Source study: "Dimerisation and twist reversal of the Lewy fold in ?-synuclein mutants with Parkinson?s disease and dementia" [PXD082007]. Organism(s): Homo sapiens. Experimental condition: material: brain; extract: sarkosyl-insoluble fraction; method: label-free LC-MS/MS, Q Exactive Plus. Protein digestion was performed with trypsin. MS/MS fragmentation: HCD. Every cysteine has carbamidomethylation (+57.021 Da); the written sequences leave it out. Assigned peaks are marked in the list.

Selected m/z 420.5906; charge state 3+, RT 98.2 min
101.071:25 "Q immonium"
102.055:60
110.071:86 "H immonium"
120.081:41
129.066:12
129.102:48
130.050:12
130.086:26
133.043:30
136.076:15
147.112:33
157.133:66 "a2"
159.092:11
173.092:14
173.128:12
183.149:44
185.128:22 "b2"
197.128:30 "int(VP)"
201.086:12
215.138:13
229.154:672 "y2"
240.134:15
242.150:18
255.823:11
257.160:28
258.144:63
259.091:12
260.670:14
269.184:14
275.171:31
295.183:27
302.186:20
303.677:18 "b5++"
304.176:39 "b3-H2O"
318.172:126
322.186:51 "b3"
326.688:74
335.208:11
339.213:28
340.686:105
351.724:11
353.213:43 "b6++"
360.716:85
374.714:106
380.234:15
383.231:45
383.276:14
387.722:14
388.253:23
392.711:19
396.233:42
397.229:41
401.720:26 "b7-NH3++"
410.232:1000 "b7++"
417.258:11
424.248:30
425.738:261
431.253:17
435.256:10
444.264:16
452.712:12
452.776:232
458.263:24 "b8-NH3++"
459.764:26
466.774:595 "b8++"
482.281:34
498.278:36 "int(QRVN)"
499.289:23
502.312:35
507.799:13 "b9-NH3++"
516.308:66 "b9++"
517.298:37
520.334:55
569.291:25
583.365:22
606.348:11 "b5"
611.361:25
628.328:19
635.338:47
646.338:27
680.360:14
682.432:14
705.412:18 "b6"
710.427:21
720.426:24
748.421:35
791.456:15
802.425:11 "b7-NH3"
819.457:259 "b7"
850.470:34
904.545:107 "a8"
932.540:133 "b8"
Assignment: ALHQRVNIVPI [0.99]
Mods: none | Mass error: -0.8 ppm | Explained intensity: 57% | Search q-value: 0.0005 | Source protein: Septin-4 (SEPTIN4, O43236) | Position in protein: 277-287 | Species: Homo sapiens | Neutral mass: 1258.750 Da | Order not shown by the fragments: A1-L2, Q4-R5, P10-I11